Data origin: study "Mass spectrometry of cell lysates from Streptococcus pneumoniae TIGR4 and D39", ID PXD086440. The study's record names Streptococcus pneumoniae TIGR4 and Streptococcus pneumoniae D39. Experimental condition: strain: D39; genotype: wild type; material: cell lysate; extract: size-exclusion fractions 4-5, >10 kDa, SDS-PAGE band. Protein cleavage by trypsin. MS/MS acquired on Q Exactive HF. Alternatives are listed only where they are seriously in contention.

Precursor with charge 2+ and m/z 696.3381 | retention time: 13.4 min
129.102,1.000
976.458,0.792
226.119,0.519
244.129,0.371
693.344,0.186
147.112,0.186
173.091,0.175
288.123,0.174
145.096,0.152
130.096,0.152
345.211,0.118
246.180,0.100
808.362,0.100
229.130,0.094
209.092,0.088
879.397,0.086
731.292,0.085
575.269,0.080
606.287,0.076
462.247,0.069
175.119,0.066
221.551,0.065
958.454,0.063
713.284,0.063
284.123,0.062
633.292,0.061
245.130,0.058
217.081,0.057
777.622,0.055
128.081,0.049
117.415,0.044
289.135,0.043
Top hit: TADKPADSGSSEVK
Posterior probability: 0.99
Could also be: none in contention
Mods: none
Error: +2.9 ppm
Bonds covered: 9 of 13
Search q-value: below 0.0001
Protein: Maltooligosaccharide ABC transporter solute-binding lipoprotein (malX, P59213)
Species: Streptococcus pneumoniae
Measured neutral mass: 1390.662 Da
Residues the ladder does not order: T1-A2, S8-S10, S11-E12
Identified fragments:
129.102 → y1-H2O
145.096 → a2
147.112 → y1
173.091 → b2
246.180 → y2
284.123 → int(PAD)
288.123 → b3
462.247 → y4
693.344 → y7
808.362 → y8
879.397 → y9
958.454 → y10-H2O
976.458 → y10